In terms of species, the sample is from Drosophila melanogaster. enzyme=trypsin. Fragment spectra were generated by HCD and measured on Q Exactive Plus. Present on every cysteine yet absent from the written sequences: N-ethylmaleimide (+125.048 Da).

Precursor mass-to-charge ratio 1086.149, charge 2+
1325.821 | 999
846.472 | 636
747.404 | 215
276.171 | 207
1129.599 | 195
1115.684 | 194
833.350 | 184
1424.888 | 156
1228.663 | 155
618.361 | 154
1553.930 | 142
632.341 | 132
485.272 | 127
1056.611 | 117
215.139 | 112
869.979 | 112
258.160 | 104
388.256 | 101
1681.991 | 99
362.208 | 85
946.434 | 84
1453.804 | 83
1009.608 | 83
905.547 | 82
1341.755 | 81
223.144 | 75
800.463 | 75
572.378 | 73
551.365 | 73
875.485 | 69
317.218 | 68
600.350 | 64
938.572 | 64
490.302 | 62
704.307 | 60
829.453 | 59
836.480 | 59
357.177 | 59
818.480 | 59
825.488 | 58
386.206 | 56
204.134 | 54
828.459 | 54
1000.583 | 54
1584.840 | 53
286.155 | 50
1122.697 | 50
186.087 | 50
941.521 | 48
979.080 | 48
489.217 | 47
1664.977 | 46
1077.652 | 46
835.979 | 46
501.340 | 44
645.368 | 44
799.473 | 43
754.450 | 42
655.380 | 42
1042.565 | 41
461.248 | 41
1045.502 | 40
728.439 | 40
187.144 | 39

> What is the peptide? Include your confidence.
TLFKQEVPIPAYLVAIAIGK - firm

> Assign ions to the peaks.
187.14 = a(2); 204.13 = y(2); 215.14 = b(2); 276.17 = internal FK; 317.22 = y(3); 357.18 = internal QEV; 362.21 = b(3); 386.21 = internal KQE; 388.26 = y(4); 485.27 = internal KQEV; 490.30 = b(4); 501.34 = y(5); 572.38 = y(6); 600.35 = b(5)-H2O; 618.36 = b(5); 655.38 = internal PIPAYL; 747.40 = b(6); 800.46 = b(14)++; 818.48 = a(7); 828.46 = b(7)-H2O; 829.45 = b(7)-NH3; 835.98 = b(15)++; 836.48 = b(15)++ isotope; 846.47 = b(7); 905.55 = y(17)++; 979.08 = y(18)++; 1056.61 = b(9); 1115.68 = y(11); 1325.82 = y(13); 1424.89 = y(14); 1553.93 = y(15); 1664.98 = y(16)-NH3; 1681.99 = y(16)

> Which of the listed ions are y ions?
y2, y3, y4, y5, y6, y11, y13, y14, y15, y16, y17 and y18.

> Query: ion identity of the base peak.
The peak at m/z 1325.821 is assigned to y(13), which represents the last 13 residues (PIPAYLVAIAIGK), charge 1+.

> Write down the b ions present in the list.
b2, b3, b4, b5, b6, b7, b9, b14 and b15.

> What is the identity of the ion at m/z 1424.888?
m/z 1424.888: y(14), the last 14 residues (VPIPAYLVAIAIGK), charge 1+.